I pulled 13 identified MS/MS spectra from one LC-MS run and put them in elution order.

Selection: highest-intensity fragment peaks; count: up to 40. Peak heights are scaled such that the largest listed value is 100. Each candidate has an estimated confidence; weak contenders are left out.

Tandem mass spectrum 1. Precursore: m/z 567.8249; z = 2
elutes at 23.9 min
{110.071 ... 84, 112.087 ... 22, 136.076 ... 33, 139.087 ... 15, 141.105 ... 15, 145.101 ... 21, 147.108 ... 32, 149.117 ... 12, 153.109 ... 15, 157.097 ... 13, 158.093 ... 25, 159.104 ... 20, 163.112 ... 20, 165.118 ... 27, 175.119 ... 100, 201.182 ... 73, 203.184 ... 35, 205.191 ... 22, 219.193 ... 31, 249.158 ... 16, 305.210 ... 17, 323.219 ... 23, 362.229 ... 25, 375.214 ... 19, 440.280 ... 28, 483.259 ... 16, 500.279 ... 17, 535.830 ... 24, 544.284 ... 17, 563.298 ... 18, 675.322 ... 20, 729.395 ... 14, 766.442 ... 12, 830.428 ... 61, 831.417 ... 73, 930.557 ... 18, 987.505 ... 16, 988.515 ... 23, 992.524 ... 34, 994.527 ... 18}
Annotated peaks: 175.119: y1 +R; 500.279: y4 +PLD; 729.395: y7 +GTA; 158.093: y1-NH3; 483.259: y4-NH3; 112.087: immonium R-NH3
Likeliest peptide: (itraq8)-TGTAPLDR (0.90)
Formula: C41[13C]7H83N14[15N]O16 | Monoisotopic mass: 1133.6347 Da | Precursor mass error: +0.4 ppm | Explained intensity: 17% | Order taken from the database: G2-A4, P5-D7

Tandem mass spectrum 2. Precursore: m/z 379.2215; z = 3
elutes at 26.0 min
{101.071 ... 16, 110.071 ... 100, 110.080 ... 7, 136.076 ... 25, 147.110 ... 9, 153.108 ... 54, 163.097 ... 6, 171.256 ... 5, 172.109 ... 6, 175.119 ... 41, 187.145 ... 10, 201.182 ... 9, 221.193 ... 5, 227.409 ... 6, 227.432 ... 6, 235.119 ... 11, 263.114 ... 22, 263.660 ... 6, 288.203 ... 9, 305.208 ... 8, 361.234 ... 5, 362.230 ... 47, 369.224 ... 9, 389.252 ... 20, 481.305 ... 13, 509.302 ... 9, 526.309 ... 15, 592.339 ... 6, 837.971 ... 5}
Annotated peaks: 175.119: y1 +R; 288.203: y2 +L; 389.252: y3 +T; 526.309: y4 +H; 263.660: y4 2+; 362.230: b1 +(itraq8)-G; 509.302: b2 +F; 592.339: b3-H2O; 481.305: a2; 110.071: immonium H
Likeliest peptide: (itraq8)-GFTHTLR (0.99)
Formula: C44[13C]7H82N15[15N]O13 | Monoisotopic mass: 1134.6452 Da | Precursor mass error: -2.3 ppm | Explained intensity: 54% | Protein match: WD repeat-containing protein 91 (WDR91, A0A8C2NTE9) | Order taken from the database: none

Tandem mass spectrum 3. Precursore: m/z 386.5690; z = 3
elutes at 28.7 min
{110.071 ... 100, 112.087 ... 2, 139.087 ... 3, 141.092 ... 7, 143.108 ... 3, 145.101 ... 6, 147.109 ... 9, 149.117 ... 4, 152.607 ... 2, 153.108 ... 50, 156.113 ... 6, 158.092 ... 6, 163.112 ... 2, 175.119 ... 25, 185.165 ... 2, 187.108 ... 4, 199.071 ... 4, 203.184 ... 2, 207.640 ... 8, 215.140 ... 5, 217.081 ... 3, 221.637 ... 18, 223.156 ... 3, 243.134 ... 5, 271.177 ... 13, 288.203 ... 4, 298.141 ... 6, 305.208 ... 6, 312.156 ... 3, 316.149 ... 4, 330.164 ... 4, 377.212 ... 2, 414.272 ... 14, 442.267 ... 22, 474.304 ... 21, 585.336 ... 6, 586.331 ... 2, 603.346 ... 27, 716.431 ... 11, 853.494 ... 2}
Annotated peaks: 175.119: y1 +R; 288.203: y2 +I; 474.304: y4 +SV; 603.346: y5 +E; 716.431: y6 +I; 442.267: b1 +(itraq8)-H; 221.637: b1 2+; 158.092: y1-NH3; 271.177: y2-NH3; 585.336: y5-H2O; 377.212: b4-H2O 2+; 187.108: int SV; 199.071: int ES-H2O; 215.140: int IE-CO; 217.081: int ES; 243.134: int IE; 298.141: int ESV-H2O; 312.156: int IES-H2O; 316.149: int ESV; 330.164: int IES; 110.071: immonium H; 112.087: immonium R-NH3
Likeliest peptide: (itraq8)-HIESVIR (0.98)
Formula: C44[13C]7H88N15[15N]O14 | Monoisotopic mass: 1156.6871 Da | Precursor mass error: -1.7 ppm | Explained intensity: 69% | Order taken from the database: S4-V5

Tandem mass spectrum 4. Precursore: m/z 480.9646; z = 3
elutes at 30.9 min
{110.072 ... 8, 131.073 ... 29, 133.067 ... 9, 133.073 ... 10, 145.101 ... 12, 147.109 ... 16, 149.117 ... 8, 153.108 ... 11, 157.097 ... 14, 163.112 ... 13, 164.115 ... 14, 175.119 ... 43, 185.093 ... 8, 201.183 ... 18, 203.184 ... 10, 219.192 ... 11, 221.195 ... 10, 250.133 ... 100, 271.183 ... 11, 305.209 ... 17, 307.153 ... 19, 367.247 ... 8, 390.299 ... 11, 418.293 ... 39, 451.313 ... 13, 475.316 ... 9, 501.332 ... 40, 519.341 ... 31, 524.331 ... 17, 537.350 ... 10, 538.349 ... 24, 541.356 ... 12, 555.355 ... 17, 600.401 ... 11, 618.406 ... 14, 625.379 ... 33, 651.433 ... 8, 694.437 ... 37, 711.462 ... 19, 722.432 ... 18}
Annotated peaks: 451.313: y1 +K(itraq8); 538.349: y2 +S; 625.379: y3 +S; 722.432: y4 +P; 418.293: b1 +(itraq8)-I; 519.341: b2 +T; 618.406: b3 +V; 501.332: b2-H2O; 600.401: b3-H2O; 390.299: a1; 305.209: intact tag
Likeliest peptide: (itraq8)-ITVTPSSK(itraq8) (0.99)
Formula: C50[13C]14H113N15[15N]2O19 | Monoisotopic mass: 1439.8809 Da | Precursor mass error: -6.2 ppm | Explained intensity: 33% | Order taken from the database: none

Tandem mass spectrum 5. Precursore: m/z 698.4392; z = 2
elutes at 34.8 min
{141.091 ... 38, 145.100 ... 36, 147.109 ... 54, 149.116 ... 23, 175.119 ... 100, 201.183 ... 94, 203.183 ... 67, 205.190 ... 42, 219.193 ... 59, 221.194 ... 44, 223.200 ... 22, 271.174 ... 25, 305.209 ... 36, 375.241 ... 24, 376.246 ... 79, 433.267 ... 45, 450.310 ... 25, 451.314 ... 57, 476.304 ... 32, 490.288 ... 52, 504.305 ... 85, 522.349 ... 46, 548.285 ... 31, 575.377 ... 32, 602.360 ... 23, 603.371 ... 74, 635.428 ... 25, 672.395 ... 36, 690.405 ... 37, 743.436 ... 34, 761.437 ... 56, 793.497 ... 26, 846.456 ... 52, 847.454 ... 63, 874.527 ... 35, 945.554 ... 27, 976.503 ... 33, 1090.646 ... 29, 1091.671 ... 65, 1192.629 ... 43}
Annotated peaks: 451.314: y1 +K(itraq8); 522.349: y2 +A; 635.428: y3 +L; 793.497: y5 +SA; 376.246: b1 +(itraq8)-A; 433.267: b2 +G; 504.305: b3 +A; 603.371: b4 +V; 690.405: b5 +S; 761.437: b6 +A; 874.527: b7 +L; 945.554: b8 +A; 672.395: b5-H2O; 743.436: b6-H2O; 476.304: a3; 575.377: a4; 305.209: intact tag
Likeliest peptide: (itraq8)-AGAVSALAK(itraq8) (0.99)
Formula: C48[13C]14H110N16[15N]2O17 | Monoisotopic mass: 1394.8707 Da | Precursor mass error: -4.9 ppm | Explained intensity: 42% | Order taken from the database: none

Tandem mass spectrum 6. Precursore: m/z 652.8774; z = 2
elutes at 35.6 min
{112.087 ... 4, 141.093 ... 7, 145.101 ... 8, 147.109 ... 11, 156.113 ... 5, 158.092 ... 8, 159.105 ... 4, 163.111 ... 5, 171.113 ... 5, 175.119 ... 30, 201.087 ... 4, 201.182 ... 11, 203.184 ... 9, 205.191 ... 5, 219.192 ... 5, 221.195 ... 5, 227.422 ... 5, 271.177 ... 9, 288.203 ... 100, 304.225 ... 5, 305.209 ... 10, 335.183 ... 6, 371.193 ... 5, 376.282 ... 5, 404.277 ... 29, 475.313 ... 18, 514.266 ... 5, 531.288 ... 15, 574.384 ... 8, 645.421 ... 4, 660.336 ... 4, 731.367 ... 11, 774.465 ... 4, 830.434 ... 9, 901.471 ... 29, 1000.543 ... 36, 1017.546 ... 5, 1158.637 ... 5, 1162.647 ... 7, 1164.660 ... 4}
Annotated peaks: 175.119: y1 +R; 288.203: y2 +L; 531.288: y5 +AGD; 660.336: y6 +E; 731.367: y7 +A; 830.434: y8 +V; 901.471: y9 +A; 404.277: b1 +(itraq8)-V; 475.313: b2 +A; 574.384: b3 +V; 645.421: b4 +A; 774.465: b5 +E; 1017.546: b8 +AGD; 158.092: y1-NH3; 271.177: y2-NH3; 514.266: y5-NH3; 376.282: a1; 171.113: int AV; 201.087: int AE; 371.193: int AVAE; 112.087: immonium R-NH3; 305.209: intact tag
Likeliest peptide: (itraq8)-VAVAEAGDLR (0.99)
Formula: C49[13C]7H97N16[15N]O18 | Monoisotopic mass: 1303.7403 Da | Precursor mass error: -0.0 ppm | Explained intensity: 69% | Order taken from the database: A6-D8

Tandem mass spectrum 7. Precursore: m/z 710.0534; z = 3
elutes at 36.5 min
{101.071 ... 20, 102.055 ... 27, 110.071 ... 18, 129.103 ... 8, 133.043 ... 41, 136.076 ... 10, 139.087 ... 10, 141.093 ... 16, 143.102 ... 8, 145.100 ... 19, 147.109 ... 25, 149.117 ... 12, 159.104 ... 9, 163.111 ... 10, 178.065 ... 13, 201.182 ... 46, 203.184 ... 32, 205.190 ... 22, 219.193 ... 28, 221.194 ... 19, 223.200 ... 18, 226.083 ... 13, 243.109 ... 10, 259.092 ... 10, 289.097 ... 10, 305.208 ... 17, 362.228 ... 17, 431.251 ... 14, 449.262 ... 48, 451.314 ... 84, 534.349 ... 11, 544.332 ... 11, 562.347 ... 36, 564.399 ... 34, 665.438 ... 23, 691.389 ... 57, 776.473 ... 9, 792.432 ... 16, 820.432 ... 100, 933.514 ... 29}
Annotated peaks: 451.314: y1 +K(itraq8); 564.399: y2 +I; 665.438: y3 +T; 362.228: b1 +(itraq8)-G; 449.262: b2 +S; 562.347: b3 +I; 691.389: b4 +E; 820.432: b5 +E; 933.514: b6 +L; 776.473: y4-NH3; 431.251: b2-H2O; 544.332: b3-H2O; 534.349: a3; 792.432: a5; 243.109: int QN; 259.092: int EE; 289.097: int C(cam)Q; 101.071: immonium Q; 102.055: immonium E; 133.043: immonium C(cam); 305.208: intact tag
Likeliest peptide: (itraq8)-GSIEELC(cam)QNQTIK(itraq8) (0.99)
Formula: C76[13C]14H154N24[15N]2O30S | Monoisotopic mass: 2127.1455 Da | Precursor mass error: -3.4 ppm | Explained intensity: 65% | Order taken from the database: C7-Q10

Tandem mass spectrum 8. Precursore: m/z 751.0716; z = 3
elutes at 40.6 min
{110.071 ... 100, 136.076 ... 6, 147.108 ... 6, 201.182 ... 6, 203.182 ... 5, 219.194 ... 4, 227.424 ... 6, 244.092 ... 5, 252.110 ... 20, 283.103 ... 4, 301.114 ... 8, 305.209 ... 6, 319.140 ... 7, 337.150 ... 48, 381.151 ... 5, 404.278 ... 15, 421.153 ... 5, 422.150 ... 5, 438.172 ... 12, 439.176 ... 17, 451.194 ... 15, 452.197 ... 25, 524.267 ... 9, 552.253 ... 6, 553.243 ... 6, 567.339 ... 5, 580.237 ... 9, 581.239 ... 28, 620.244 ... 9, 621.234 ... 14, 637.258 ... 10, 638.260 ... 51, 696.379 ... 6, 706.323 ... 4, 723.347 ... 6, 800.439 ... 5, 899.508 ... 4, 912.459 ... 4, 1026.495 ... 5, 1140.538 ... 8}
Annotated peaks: 800.439: y4; 899.508: y5 +V; 404.278: b1 +(itraq8)-V; 567.339: b2 +Y; 696.379: b3 +E; 912.459: b5 +TD; 1026.495: b6 +N; 1140.538: b7 +N; 136.076: immonium Y; 305.209: intact tag
Likeliest peptide: (itraq8)-VYETDNNIVVYK(itraq8)GE (0.90)
Formula: C87[13C]14H159N23[15N]2O32 | Monoisotopic mass: 2250.1993 Da | Precursor mass error: -2.8 ppm | Explained intensity: 12% | Order taken from the database: T4-D5, I8-V9, Y11-E14

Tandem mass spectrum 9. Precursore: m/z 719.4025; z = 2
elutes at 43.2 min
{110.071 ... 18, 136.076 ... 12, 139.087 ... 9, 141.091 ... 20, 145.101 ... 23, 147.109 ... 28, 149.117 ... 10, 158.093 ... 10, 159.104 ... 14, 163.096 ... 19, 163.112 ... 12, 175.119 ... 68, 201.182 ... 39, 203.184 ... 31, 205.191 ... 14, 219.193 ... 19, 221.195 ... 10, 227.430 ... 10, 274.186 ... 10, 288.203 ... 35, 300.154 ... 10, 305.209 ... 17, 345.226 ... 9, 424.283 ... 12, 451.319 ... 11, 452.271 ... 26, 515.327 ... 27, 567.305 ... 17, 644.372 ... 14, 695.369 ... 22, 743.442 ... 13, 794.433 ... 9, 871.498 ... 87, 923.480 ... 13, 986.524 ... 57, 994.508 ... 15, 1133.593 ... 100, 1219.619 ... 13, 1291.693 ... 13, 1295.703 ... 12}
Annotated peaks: 175.119: y1 +R; 274.186: y2 +V; 345.226: y3 +A; 515.327: y5 +AV; 644.372: y6 +E; 743.442: y7 +V; 871.498: y9 +GA; 986.524: y10 +D; 567.305: b2 +(itraq8)-FD; 695.369: b4 +GA; 794.433: b5 +V; 923.480: b6 +E; 994.508: b7 +A; 158.093: y1-NH3; 424.283: a1; 300.154: int AVE
Likeliest peptide: (itraq8)-FDGAVEAVAVR (0.99)
Formula: C57[13C]7H104N17[15N]O19 | Monoisotopic mass: 1436.7930 Da | Precursor mass error: -1.8 ppm | Explained intensity: 43% | Order taken from the database: G3-A4

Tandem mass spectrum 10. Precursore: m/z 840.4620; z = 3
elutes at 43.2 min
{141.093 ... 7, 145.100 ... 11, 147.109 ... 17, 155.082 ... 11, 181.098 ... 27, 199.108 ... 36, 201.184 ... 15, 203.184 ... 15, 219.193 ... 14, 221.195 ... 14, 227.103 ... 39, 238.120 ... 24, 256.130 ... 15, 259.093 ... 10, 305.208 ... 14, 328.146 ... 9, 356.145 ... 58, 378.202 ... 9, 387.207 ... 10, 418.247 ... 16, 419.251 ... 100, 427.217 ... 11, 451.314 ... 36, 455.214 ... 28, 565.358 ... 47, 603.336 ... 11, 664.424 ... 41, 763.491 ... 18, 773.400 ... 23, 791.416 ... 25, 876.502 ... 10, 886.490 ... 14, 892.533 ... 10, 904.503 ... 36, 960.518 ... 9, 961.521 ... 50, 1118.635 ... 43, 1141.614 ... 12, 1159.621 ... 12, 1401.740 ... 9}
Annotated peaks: 451.314: y1 +K(itraq8); 565.358: y2 +N; 664.424: y3 +V; 763.491: y4 +V; 892.533: y5 +E; 1118.635: y7 +PE; 419.251: b1 +(itraq8)-N; 603.336: b3 +PS; 791.416: b5 +TS; 904.503: b6 +L; 961.521: b7 +G; 1159.621: b9 +PT; 1401.740: b11 +LE; 773.400: b5-H2O; 886.490: b6-H2O; 1141.614: b9-H2O; 876.502: a6; 155.082: int GP; 181.098: int PT-H2O; 199.108: int PT; 227.103: int EP; 256.130: int GPT; 259.093: int EE; 356.145: int EPE; 305.208: intact tag
Likeliest peptide: (itraq8)-NPSTSLGPTLEPEEVVNK(itraq8) (0.99)
Formula: C96[13C]14H183N27[15N]2O37 | Monoisotopic mass: 2518.3740 Da | Precursor mass error: -3.9 ppm | Explained intensity: 77% | Order taken from the database: P2-S3, T4-S5, P8-T9, L10-E11, P12-E13

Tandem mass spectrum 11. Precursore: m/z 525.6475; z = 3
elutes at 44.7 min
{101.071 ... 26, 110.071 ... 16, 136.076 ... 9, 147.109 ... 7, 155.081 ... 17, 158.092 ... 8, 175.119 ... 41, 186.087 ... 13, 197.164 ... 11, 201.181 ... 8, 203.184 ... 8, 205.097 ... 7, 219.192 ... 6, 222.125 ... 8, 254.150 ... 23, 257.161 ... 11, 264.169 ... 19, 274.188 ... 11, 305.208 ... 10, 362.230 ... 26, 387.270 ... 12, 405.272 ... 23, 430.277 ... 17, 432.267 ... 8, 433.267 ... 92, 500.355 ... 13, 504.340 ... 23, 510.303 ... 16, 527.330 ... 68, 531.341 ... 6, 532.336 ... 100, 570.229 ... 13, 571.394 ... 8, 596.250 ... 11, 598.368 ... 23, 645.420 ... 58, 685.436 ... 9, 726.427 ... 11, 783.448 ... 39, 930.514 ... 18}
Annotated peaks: 175.119: y1 +R; 274.188: y2 +V; 430.277: y4 +GV; 527.330: y5 +P; 264.169: y5 2+; 598.368: y6 +A; 726.427: y7 +Q; 783.448: y8 +G; 930.514: y9 +F; 362.230: b1 +(itraq8)-G; 433.267: b2 +A; 532.336: b3 +V; 645.420: b4 +L; 158.092: y1-NH3; 257.161: y2-NH3; 510.303: y5-NH3; 405.272: a2; 504.340: a3; 155.081: int PG; 186.087: int GQ; 205.097: int FG; 254.150: int PGV; 101.071: immonium Q
Likeliest peptide: (itraq8)-GAVLFGQAPGVVR (0.99)
Formula: C65[13C]7H119N20[15N]O18 | Monoisotopic mass: 1573.9247 Da | Precursor mass error: -2.6 ppm | Explained intensity: 81% | Protein match: Heat shock protein family A (Hsp70) member 12B (HSPA12B, A0A8C2QV35) | Order taken from the database: G10-V11

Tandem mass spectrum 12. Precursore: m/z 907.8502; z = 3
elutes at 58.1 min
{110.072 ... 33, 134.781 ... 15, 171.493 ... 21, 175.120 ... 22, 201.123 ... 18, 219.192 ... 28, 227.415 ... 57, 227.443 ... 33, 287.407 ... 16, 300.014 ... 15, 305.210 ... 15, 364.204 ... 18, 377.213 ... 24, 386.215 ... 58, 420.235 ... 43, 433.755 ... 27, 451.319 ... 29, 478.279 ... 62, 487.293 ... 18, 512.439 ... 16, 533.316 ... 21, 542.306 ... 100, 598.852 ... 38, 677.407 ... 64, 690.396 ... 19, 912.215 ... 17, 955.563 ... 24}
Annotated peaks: 451.319: y1 +K(itraq8); 677.407: y3 +PE; 420.235: b1 +(itraq8)-D; 533.316: b2 +I; 386.215: b4 2+ +HT; 955.563: b6 +LA; 478.279: b6 2+; 542.306: b7 2+ +Q; 598.852: b8 2+ +L; 377.213: b4-H2O 2+; 433.755: b5-H2O 2+; 690.396: b10-NH3 2+; 201.123: int IS; 110.072: immonium H; 305.210: intact tag
Likeliest peptide: (itraq8)-DIHTLAQLISAYSLVDPEK(itraq8) (0.90)
Formula: C109[13C]14H201N29[15N]2O37 | Monoisotopic mass: 2720.5210 Da | Precursor mass error: +2.9 ppm | Explained intensity: 67% | Order taken from the database: H3-T4, L5-A6, I9-D16, P17-E18

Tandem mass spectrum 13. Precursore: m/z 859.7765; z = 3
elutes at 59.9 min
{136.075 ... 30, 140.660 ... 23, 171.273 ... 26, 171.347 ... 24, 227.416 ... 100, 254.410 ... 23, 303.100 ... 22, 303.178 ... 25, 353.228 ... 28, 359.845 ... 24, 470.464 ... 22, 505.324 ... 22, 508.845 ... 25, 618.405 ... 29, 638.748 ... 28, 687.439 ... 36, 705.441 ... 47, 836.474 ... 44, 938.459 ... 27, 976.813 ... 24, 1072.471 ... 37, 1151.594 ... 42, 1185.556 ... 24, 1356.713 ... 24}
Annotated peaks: 303.178: y2 +QR; 1072.471: y8; 1185.556: y9 +I; 505.324: b2 +(itraq8)-SL; 618.405: b3 +L; 705.441: b4 +S; 836.474: b5 +M; 687.439: b4-H2O; 136.075: immonium Y
Likeliest peptide: (itraq8)-SLLSMLSDLQIYQDSFEQR (0.90)
Formula: C106[13C]7H181N28[15N]O37S | Monoisotopic mass: 2576.3099 Da | Precursor mass error: -0.9 ppm | Explained intensity: 39% | Protein match: Cullin-4B (CUL4B, A0A452FK65) | Order taken from the database: S1-L2, L6-Q10, Y12-E17, Q18-R19

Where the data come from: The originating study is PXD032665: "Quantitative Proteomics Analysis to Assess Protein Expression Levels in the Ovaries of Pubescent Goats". The sample under study is from Capra hircus. Ovarian proteins extracted, trypsin digested, iTRAQ labelled and pooled; Easy-nLC 1200 C18 nano-LC (60 min gradient) coupled to Orbitrap Exploris 480, nano-ESI positive, data-dependent acquisition with HCD. Recorded for this sample: strain: Anhui white goat; material: ovary; itraq mix: prepubertal and pubertal ovaries. Digestion enzyme: trypsin.